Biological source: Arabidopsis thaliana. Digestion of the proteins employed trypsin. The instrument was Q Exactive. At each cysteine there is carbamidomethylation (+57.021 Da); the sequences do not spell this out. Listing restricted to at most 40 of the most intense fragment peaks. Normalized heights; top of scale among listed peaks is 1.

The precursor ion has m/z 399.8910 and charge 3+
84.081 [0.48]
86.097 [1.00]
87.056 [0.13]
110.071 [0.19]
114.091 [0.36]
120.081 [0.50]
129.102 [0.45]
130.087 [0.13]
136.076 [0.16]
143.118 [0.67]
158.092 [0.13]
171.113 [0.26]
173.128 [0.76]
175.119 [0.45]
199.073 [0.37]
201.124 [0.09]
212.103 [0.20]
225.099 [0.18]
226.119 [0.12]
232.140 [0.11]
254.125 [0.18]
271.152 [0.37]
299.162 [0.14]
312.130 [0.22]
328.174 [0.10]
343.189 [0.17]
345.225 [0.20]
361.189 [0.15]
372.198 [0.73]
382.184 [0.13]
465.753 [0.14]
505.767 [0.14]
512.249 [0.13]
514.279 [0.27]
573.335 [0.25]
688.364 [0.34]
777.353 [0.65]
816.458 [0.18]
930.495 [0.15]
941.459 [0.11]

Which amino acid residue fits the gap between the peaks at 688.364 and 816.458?
Subtraction gives 128.094, which matches the residue mass of lysine (K) (128.095).

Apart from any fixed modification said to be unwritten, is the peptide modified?
None to report.

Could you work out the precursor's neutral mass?
By the relation M = (m/z − 1.00728) × 3, M is 1196.651 Da.

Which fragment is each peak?
175.12 is y1 +R, 232.14 is y2 +G, 345.23 is y3 +L, 573.34 is y5 +EV, 688.36 is y6 +D, 816.46 is y7 +K, 930.50 is y8 +N, 465.75 is y8 2+, 514.28 is y9 2+ +P, 343.19 is y9 3+, 171.11 is b2 +VA, 158.09 is y1-NH3, 505.77 is y9-NH3 2+, 143.12 is a2, 84.08 is imm. K-NH3, 86.10 is imm. L/I, 87.06 is imm. N

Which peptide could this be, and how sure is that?
VAPNKDEVLGR
Confidence: confident
Runners-up: none